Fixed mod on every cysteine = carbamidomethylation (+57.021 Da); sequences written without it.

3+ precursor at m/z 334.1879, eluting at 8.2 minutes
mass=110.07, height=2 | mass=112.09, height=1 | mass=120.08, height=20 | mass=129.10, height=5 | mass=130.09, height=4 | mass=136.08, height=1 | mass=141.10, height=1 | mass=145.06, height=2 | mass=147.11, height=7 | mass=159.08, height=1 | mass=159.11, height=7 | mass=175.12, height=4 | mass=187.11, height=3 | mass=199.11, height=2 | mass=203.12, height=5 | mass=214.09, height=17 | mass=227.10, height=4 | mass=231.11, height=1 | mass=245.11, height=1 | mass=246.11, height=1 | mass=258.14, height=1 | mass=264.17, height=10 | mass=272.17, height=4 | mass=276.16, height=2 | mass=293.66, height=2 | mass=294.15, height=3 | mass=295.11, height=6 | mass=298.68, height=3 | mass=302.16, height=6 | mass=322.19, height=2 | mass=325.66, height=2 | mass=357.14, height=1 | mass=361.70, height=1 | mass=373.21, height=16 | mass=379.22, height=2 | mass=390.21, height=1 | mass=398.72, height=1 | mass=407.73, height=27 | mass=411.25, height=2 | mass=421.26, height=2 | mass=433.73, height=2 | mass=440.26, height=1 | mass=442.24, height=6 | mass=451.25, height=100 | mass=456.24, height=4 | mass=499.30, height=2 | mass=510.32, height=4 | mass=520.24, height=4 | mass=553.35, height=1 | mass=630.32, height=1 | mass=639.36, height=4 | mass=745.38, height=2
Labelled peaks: 112.09 Imm-R-NH3, 145.06 int SG, 159.08 int GT, 159.11 a(2), 175.12 y(1), 187.11 b(2), 246.11 int SGT, 264.17 y(4)^2, 272.17 y(2), 379.22 y(6)^2, 398.72 y(7)-H2O^2, 407.73 y(7)^2, 411.25 y(3)-NH3, 442.24 y(8)-H2O^2, 451.25 y(8)^2, 510.32 y(4)-NH3, 639.36 y(5)-NH3
Best hit: VSGTEVRPR
Match probability: 99%
Formula: C41H73N15O14 | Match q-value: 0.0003 | From protein: Large ribosomal subunit protein uL18 (rplR, A0A2A2UIH9) | Organism: Streptomyces albidoflavus | Neutral mass: 999.542 Da

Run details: The peptides result from digestion with trypsin. Setup: Orbitrap Exploris 480, HCD.